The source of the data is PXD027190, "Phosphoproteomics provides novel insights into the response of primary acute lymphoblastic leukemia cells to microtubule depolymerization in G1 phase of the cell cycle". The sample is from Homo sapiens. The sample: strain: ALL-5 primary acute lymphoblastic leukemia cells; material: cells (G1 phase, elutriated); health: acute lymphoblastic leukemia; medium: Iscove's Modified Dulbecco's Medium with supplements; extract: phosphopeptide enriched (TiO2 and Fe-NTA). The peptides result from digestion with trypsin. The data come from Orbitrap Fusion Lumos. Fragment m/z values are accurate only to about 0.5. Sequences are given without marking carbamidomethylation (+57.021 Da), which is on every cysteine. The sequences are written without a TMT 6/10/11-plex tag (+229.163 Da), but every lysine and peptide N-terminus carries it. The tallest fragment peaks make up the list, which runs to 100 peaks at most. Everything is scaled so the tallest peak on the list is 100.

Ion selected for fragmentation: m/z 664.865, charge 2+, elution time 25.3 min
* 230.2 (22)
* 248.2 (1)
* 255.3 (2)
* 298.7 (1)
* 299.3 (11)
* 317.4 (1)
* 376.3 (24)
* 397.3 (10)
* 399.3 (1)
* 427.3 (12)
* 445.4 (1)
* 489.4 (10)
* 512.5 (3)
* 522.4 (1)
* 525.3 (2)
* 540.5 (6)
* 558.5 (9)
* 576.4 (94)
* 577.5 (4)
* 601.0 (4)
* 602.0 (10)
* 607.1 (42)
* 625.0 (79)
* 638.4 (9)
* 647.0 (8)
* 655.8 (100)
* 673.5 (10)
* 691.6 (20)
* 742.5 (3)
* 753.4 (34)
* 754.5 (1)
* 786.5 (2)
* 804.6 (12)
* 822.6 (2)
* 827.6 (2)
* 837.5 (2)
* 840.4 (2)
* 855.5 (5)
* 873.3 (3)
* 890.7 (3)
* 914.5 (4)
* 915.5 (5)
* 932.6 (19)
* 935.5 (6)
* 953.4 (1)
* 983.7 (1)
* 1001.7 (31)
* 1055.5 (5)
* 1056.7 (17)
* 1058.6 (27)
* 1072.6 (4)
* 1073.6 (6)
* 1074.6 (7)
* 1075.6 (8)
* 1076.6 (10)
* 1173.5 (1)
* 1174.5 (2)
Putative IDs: {"S(ph)QLDSLK": "99%"}
Mods: phosphorylation on S1
Chemical formula: C49[13C]8H100N11[15N]2O20P
Matched intensity: 55%
Bond coverage: 6 of 6
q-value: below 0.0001
Organism: Homo sapiens
Precursor neutral mass: 1327.715 Da
Fragment annotation: {"655.8": "precursor-H2O^2+", "576.4": "y(3)", "753.4": "b(4)", "376.3": "y(1)", "691.6": "y(4)", "932.6": "y(6)", "804.6": "y(5)", "427.3": "b(2)-H3PO4", "489.4": "y(2)", "673.5": "y(4)-H2O", "397.3": "b(1)", "638.4": "b(3)", "558.5": "y(3)-H2O", "935.5": "b(6)-H2O", "540.5": "b(3)-H3PO4", "855.5": "b(6)-H3PO4", "915.5": "y(6)-NH3", "577.5": "y(3) isotope", "914.5": "y(6)-H2O", "742.5": "b(5)-H3PO4", "525.3": "b(2)", "840.4": "b(5)", "754.5": "b(4) isotope"}